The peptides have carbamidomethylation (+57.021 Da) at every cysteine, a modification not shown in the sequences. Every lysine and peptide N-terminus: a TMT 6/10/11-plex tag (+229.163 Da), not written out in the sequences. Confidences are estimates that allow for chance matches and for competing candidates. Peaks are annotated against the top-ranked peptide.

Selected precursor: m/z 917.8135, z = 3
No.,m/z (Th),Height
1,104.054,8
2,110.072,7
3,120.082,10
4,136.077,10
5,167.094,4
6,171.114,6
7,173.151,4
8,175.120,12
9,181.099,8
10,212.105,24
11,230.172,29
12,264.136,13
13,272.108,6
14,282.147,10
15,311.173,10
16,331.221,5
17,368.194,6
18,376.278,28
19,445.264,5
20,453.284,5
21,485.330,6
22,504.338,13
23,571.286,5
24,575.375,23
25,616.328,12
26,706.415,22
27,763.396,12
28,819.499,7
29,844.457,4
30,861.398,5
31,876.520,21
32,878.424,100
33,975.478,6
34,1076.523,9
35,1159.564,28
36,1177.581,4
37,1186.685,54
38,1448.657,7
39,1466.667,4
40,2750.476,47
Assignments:
mz,ion
878.424,b6
1186.685,y9
230.172,tag ion
1159.564,b9-H2O
376.278,y1
212.105,internal PN
575.375,y3
706.415,y4
876.520,y6
504.338,y2
763.396,b5
616.328,b4
120.082,Imm-F
311.173,internal VPN
1076.523,b8
104.054,Imm-M
819.499,y5
975.478,b7
368.194,internal PNVG
171.114,internal GL
861.398,b6-NH3
331.221,b1
445.264,b2
1177.581,b9
Top hit: TNGNFDPTTMGTVPNVGLMAQK
Probability correct: 0.99
Also possible: n/a
PTMs: only the fixed ones
Monoisotopic mass: 2750.4137 Da
Precursor mass error: +1.8 ppm
Intensity explained: 74%
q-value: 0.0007
Protein match: Isocitrate dehydrogenase [NADP] (icd2, Q0JZW1)
Location: 397-418
Species: Cupriavidus necator
Residues whose order the peaks leave open: G3-N4, M10-V13, P14-V16

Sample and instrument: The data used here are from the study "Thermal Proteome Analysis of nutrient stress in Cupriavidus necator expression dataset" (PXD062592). This sample is of Cupriavidus necator H16 origin. Sample conditions: strain: H16; material: cells. The protease used was trypsin. The mass spectrometer was Q Exactive. Where isotope peaks gave a fragment's charge, it was converted to its singly charged m/z.